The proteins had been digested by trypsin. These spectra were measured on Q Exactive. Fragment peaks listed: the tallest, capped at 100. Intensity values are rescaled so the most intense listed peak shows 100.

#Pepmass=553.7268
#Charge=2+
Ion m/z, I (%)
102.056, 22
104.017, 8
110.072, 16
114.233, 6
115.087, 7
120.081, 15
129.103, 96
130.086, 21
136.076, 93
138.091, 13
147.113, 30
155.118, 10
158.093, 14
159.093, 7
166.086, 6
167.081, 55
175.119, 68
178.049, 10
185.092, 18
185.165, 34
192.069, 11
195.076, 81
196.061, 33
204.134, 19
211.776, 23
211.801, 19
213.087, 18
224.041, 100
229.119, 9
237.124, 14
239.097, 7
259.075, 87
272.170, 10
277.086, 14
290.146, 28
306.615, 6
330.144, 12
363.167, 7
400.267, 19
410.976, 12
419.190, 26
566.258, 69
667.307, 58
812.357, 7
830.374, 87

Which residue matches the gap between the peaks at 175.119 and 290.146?
Measured gap 115.027 versus residue mass 115.027: a match to aspartate (D).

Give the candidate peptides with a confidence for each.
{"EM[Oxidation]YTFEDR": "near certain, 99%"}

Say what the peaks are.
136.08 [immonium Y]; 259.08 [b2-H2O]; 830.37 [y6]; 566.26 [y4]; 175.12 [y1]; 667.31 [y5]; 290.15 [y2]; 419.19 [y3]; 102.06 [a1]; 213.09 [b2-CH4SO]; 120.08 [immonium F]; 277.09 [b2]; 158.09 [y1-NH3]; 812.36 [y6-H2O]

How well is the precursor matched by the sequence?
Referenced to the computed m/z of 553.7266, the error is +0.4 ppm.

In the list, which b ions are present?
b2.

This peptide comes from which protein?
Histidine--tRNA ligase (hisS, O32039), residues 64 to 71.

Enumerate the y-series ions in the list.
y1, y2, y3, y4, y5 and y6.